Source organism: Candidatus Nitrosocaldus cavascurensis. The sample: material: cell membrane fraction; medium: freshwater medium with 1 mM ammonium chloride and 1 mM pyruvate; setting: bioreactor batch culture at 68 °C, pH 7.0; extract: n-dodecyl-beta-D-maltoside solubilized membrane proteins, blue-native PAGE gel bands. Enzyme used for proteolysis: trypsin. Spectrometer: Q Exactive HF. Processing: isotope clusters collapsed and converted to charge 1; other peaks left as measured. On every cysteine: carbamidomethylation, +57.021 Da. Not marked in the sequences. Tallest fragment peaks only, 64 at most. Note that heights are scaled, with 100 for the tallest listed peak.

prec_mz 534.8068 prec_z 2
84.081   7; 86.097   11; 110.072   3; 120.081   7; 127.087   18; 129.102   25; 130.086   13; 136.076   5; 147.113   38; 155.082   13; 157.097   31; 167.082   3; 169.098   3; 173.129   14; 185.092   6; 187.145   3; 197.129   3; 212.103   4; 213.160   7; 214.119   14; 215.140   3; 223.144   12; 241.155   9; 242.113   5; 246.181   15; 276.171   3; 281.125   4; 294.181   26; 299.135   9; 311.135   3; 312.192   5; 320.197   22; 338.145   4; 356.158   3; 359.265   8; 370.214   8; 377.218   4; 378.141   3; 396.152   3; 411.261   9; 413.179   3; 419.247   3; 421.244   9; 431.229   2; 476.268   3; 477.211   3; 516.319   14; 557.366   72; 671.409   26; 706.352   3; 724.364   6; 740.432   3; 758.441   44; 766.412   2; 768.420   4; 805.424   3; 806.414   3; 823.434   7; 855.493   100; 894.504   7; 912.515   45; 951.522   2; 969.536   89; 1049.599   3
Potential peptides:
1. VGGPSNPTLVK: very high, 99%
Modified residues: none
Error: +1.4 ppm
Matched intensity: 81%
Bonds covered: 9 of 10
Source protein: YNCE-like beta-propeller domain-containing protein (NCAV_0415, A0A2K5APS5)
Protein positions: 557-567
Measured neutral mass: 1067.599 Da
Residues the ladder does not order: P7-T8
Fragment annotation: 147.113 -> y1, 246.181 -> y2, 359.265 -> y3, 557.366 -> y5, 671.409 -> y6, 758.441 -> y7, 855.493 -> y8, 912.515 -> y9, 969.536 -> y10, 157.097 -> b2, 214.119 -> b3, 823.434 -> b9, 130.086 -> y1-NH3, 740.432 -> y7-H2O, 419.247 -> y8-H2O^2+, 894.504 -> y9-H2O, 951.522 -> y10-H2O, 476.268 -> y10-H2O^2+, 805.424 -> b9-H2O, 129.102 -> a2, 127.087 -> int(GP-CO), 155.082 -> int(GP), 167.082 -> int(PS-H2O), 185.092 -> int(PS), 187.145 -> int(TL-CO), 197.129 -> int(TL-H2O), 212.103 -> int(NP), 213.160 -> int(LV), 215.140 -> int(TL), 242.113 -> int(GPS), 281.125 -> int(PSN-H2O), 294.181 -> int(PTL-H2O), 299.135 -> int(PSN), 312.192 -> int(PTL), 356.158 -> int(GPSN), 411.261 -> int(PTLV), 84.081 -> Imm-K-NH3, 86.097 -> Imm-L/I